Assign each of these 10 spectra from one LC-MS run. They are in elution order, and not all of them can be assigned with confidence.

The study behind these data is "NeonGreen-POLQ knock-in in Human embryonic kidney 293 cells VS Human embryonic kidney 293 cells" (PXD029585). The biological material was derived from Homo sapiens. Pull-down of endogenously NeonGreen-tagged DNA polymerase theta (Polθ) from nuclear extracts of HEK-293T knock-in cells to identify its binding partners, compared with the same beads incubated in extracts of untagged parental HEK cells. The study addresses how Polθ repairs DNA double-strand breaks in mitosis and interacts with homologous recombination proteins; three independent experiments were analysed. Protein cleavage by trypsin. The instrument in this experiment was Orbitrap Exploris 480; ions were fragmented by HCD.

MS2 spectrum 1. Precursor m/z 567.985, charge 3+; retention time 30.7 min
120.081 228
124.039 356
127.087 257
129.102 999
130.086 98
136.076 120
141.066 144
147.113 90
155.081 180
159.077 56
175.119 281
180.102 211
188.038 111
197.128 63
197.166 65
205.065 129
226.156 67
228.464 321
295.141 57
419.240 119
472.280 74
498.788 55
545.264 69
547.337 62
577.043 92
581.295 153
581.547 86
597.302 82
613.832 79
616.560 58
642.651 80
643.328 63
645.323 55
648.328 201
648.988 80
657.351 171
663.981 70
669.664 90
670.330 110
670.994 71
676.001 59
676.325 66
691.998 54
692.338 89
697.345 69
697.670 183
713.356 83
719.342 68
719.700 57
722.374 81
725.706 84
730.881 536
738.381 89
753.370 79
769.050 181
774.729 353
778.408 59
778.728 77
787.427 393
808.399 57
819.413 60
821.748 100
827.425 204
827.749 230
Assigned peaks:
m/z 175.119: y1 +R
m/z 498.788: y8 2+
m/z 613.832: y10 2+ +TE
m/z 657.351: y11 2+ +S
m/z 730.881: y12 2+ +F
m/z 787.427: y13 2+ +L
m/z 722.374: y12-NH3 2+
m/z 120.081: imm. F
Best hit: KLFSTETSLQVHRR
Posterior probability: 0.90
Next best: none
Organism: Homo sapiens

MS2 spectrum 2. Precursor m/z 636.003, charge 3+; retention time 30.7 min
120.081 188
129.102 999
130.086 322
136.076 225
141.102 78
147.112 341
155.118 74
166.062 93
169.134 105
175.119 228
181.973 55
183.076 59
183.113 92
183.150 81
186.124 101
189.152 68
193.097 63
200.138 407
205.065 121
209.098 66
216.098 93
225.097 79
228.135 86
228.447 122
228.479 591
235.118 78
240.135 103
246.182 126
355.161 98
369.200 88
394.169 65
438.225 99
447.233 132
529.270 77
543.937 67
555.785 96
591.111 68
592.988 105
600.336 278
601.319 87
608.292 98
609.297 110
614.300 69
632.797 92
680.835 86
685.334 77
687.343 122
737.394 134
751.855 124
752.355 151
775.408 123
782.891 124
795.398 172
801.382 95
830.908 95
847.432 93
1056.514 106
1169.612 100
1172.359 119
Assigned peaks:
m/z 147.112: y1 +K
m/z 246.182: y2 +V
m/z 600.336: y6
m/z 737.394: y7 +H
m/z 369.200: y7 2+
m/z 592.988: y15 3+
m/z 447.233: b7 2+
m/z 1056.514: b8 +Y
m/z 1169.612: b9 +I
m/z 795.398: b13 2+
m/z 830.908: b14 2+ +A
m/z 129.102: y1-H2O
m/z 130.086: y1-NH3
m/z 438.225: b7-H2O 2+
m/z 355.161: int(PADA)
m/z 136.076: imm. Y
Best hit: EHRQTIQYIHPADAVK
Posterior probability: 0.90
Next best: none
Organism: Homo sapiens

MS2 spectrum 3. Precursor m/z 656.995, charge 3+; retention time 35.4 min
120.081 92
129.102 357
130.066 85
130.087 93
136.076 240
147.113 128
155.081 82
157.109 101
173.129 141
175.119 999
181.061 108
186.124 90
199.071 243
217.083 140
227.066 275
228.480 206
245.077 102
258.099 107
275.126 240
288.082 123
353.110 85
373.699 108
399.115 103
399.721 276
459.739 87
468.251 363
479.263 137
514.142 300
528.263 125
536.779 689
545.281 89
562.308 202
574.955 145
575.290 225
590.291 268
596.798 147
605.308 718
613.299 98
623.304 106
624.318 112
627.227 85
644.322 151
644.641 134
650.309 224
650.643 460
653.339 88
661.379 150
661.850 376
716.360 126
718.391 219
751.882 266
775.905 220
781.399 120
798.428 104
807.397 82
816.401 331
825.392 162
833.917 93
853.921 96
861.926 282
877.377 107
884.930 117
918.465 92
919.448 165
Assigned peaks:
m/z 175.119: y1 +R
m/z 373.699: y6 2+
m/z 716.360: y12 2+
m/z 751.882: y13 2+ +A
m/z 816.401: y14 2+ +E
m/z 884.930: y15 2+ +H
m/z 590.291: y15 3+
m/z 157.109: y1-H2O
m/z 807.397: y14-H2O 2+
m/z 825.392: b15-NH3 2+
m/z 173.129: a2
Best hit: SLHEAELLQSDERASQR
Posterior probability: 0.90
Next best: none
Organism: Homo sapiens

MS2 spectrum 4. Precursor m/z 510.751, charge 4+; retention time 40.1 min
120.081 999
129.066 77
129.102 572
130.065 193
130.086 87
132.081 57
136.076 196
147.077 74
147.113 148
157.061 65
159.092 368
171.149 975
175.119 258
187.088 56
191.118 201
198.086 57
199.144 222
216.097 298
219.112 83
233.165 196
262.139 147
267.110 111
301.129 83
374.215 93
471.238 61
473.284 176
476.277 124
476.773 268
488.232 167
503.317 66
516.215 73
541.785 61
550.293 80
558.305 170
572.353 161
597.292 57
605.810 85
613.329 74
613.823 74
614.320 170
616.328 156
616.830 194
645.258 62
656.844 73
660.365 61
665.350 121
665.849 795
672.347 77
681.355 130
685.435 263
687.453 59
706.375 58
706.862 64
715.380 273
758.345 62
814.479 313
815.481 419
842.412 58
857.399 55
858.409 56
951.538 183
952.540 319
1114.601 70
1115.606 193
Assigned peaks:
m/z 147.113: y1 +K
m/z 842.412: y7
m/z 129.102: y1-H2O
m/z 130.086: y1-NH3
m/z 187.088: y3-H2O 2+
m/z 233.165: a2
m/z 120.081: imm. F
Best hit: FISSEQLQQHLNSHDEK
Posterior probability: 0.60
Next best: another sequence or form 0.40
Probable co-eluting peptide: VVSQYHELVVQAR/3 at m/z 509.95, with y1 175.119, b2 199.144, y3 374.215, y4 473.284, y5 572.353, y6 685.435, y7 814.479, y8 951.538, y9 1114.601

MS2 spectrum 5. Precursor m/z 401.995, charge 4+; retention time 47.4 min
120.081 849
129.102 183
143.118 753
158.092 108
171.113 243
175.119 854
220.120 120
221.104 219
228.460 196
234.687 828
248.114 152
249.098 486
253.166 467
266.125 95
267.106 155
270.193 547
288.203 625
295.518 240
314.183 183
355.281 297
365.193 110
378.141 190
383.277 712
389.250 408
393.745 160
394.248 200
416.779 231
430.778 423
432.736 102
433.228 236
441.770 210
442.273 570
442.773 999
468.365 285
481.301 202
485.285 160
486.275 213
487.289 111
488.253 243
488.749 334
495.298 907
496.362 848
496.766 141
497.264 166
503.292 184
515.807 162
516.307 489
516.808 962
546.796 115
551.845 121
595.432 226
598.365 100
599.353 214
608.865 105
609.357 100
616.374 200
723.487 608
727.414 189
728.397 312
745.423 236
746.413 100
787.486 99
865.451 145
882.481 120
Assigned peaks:
m/z 175.119: y1 +R
m/z 288.203: y2 +L
m/z 389.250: y3 +T
m/z 503.292: y4 +N
m/z 616.374: y5 +I
m/z 745.423: y6 +E
m/z 882.481: y7 +H
m/z 270.193: b2 +LR
m/z 383.277: b3 +L
m/z 496.362: b4 +L
m/z 595.432: b5 +V
m/z 723.487: b6 +Q
m/z 430.778: b7 2+ +H
m/z 495.298: b8 2+ +E
m/z 551.845: b9 2+ +I
m/z 608.865: b10 2+ +N
m/z 158.092: y1-NH3
m/z 485.285: y4-H2O
m/z 486.275: y4-NH3
m/z 598.365: y5-H2O
m/z 599.353: y5-NH3
m/z 727.414: y6-H2O
m/z 728.397: y6-NH3
m/z 865.451: y7-NH3
m/z 432.736: y7-H2O 2+
m/z 433.228: y7-NH3 2+
m/z 496.766: y8-H2O 2+
m/z 497.264: y8-NH3 2+
m/z 546.796: y9-NH3 2+
m/z 253.166: b2-NH3
m/z 355.281: a3
m/z 468.365: a4
m/z 266.125: int(QH)
m/z 365.193: int(VQH)
Best hit: LRLLVQHEINTLR
Posterior probability: 0.99
Next best: none

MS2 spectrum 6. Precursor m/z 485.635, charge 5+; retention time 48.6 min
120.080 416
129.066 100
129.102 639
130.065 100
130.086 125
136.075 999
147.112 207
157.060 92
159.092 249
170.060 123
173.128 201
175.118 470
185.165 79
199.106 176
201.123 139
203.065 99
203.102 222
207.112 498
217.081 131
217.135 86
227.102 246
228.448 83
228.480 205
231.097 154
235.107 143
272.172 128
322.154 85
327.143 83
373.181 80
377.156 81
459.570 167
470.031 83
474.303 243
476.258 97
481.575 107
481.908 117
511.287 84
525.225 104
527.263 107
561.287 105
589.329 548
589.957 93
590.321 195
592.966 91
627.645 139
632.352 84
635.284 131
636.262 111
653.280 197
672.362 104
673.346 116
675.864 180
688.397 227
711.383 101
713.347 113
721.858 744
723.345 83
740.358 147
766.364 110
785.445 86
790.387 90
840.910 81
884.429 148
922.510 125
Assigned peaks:
m/z 175.118: y1 +R
m/z 561.287: y9 2+
m/z 721.858: y12 2+ +PSH
m/z 481.575: y12 3+
m/z 790.387: y13 2+ +H
m/z 527.263: y13 3+
m/z 840.910: y14 2+ +T
m/z 884.429: y15 2+ +S
m/z 589.957: y15 3+
m/z 627.645: y16 3+ +L
m/z 713.347: y12-NH3 2+
m/z 136.075: imm. Y
m/z 159.092: imm. W
m/z 481.908: y12 3+ M+1
Best hit: MPEWLSTHPSHGNRVEYLDR
Posterior probability: 0.90
Next best: none
Organism: Homo sapiens

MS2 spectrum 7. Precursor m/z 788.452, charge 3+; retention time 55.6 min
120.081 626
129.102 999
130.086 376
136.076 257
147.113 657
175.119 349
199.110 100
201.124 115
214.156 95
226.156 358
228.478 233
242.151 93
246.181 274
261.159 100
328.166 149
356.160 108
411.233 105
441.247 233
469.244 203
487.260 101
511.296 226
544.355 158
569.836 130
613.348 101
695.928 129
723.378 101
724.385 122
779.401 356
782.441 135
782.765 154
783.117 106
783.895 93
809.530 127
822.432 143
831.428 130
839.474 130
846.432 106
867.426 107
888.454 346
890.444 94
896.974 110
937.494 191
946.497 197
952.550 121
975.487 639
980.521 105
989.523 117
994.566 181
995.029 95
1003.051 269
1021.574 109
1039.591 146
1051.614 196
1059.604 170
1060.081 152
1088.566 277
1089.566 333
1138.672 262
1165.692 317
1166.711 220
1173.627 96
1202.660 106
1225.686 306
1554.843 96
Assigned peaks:
m/z 147.113: y1 +K
m/z 246.181: y2 +V
m/z 809.530: y7
m/z 1051.614: y10 +GGQ
m/z 242.151: b2 +QL
m/z 839.474: b7
m/z 952.550: b8 +L
m/z 1039.591: b9 +S
m/z 1138.672: b10 +V
m/z 569.836: b10 2+
m/z 1225.686: b11 +S
m/z 613.348: b11 2+
m/z 1554.843: b15
m/z 846.432: b16 2+ +H
m/z 896.974: b17 2+ +T
m/z 946.497: b18 2+ +V
m/z 1003.051: b19 2+ +L
m/z 1059.604: b20 2+ +L
m/z 129.102: y1-H2O
m/z 130.086: y1-NH3
m/z 723.378: b6-NH3
m/z 822.432: b7-NH3
m/z 411.233: b7-H2O 2+
m/z 1021.574: b9-H2O
m/z 511.296: b9-H2O 2+
m/z 888.454: b17-NH3 2+
m/z 937.494: b18-H2O 2+
m/z 214.156: a2
m/z 782.441: precursor-H2O 3+
m/z 782.765: precursor-NH3 3+
m/z 201.124: int(LS)
Best hit: QLENRVVLSVSSGGQHTVLLVK
Posterior probability: 0.99
Next best: none
Organism: Homo sapiens

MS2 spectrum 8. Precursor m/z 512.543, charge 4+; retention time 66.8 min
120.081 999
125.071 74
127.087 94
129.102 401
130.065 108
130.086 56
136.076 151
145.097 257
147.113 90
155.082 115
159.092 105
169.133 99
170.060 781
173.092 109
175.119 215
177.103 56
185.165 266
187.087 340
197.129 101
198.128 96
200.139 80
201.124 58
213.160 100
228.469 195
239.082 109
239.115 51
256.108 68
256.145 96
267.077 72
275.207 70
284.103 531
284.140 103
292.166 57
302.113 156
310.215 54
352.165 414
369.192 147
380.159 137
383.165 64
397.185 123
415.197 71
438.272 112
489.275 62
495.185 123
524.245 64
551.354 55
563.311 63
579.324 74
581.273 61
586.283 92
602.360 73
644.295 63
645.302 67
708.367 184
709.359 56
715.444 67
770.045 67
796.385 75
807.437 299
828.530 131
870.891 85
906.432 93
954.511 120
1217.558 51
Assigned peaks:
m/z 147.113: y1 +K
m/z 275.207: y2 +K
m/z 438.272: y3 +Y
m/z 551.354: y4 +I
m/z 213.160: b2 +LV
m/z 310.215: b3 +P
m/z 129.102: y1-H2O
m/z 130.086: y1-NH3
m/z 489.275: y8-H2O 2+
m/z 185.165: a2
m/z 136.076: imm. Y
m/z 159.092: imm. W
Best hit: LVPWVDTIKESDIIYKK
Posterior probability: 0.90
Next best: none
Organism: Homo sapiens
Probable co-eluting peptide: ATAGDTHLGGEDFDNRLVNHFVEEFKR/6 at m/z 513.25, with b2 173.092, y1 175.119, y4 579.324, y5 708.367, y6 807.437, y7 954.511

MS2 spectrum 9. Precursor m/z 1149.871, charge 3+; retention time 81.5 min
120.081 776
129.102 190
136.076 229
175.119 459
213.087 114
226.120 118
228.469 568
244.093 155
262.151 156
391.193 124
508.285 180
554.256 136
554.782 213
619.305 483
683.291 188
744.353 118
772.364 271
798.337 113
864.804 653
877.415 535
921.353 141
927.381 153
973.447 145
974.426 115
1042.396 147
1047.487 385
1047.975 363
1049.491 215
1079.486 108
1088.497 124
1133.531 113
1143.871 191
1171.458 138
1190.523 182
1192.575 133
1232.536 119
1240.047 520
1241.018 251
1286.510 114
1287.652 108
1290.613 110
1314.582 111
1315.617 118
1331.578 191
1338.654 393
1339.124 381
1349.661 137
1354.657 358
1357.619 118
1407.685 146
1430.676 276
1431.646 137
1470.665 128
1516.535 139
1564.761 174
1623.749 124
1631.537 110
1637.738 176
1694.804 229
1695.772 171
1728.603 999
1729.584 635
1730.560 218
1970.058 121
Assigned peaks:
m/z 175.119: y1 +R
m/z 508.285: y4 +GYL
m/z 554.782: y9 2+
m/z 619.305: y10 2+ +E
m/z 877.415: y15 2+
m/z 1047.487: y18 2+ +PQD
m/z 1430.676: y25 2+
m/z 772.364: b6
m/z 1354.657: b11
m/z 1694.804: b14 +PQD
m/z 1357.619: b23 2+
m/z 1470.665: b25 2+ +PE
m/z 1637.738: y14-NH3
m/z 1564.761: y27-NH3 2+
m/z 1143.871: precursor-H2O 3+
m/z 136.076: imm. Y
Best hit: (ac)-MEREALPWGLEPQDVQSSDEMRSPEGYLR
Posterior probability: 0.90
Next best: none
Organism: Homo sapiens

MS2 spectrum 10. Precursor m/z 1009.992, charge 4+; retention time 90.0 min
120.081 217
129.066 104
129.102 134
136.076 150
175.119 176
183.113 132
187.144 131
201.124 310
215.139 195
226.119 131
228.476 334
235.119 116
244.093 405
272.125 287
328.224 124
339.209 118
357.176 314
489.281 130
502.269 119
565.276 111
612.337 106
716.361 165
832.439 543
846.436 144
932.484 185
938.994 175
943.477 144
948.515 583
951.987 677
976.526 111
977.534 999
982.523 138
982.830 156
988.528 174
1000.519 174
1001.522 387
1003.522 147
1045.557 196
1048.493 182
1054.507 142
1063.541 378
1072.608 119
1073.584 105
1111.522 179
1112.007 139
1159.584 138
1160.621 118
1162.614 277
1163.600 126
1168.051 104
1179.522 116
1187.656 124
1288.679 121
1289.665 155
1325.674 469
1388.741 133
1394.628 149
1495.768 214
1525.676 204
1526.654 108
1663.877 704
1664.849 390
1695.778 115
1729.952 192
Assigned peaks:
m/z 489.281: y4
m/z 846.436: y7 +IED
m/z 1048.493: y9 +SD
m/z 1179.522: y10 +M
m/z 1394.628: y12 +SQ
m/z 1525.676: y13 +M
m/z 1695.778: y15 +GI
m/z 1054.507: y19 2+
m/z 1111.522: y20 2+ +N
m/z 1168.051: y21 2+ +L
m/z 129.102: y1-H2O
m/z 201.124: a2
m/z 120.081: imm. F
Best hit: EVDTSLNGRVDLQQFLNGQNLGIMSQMSDIEDDARK
Posterior probability: 0.90
Next best: none
Organism: Homo sapiens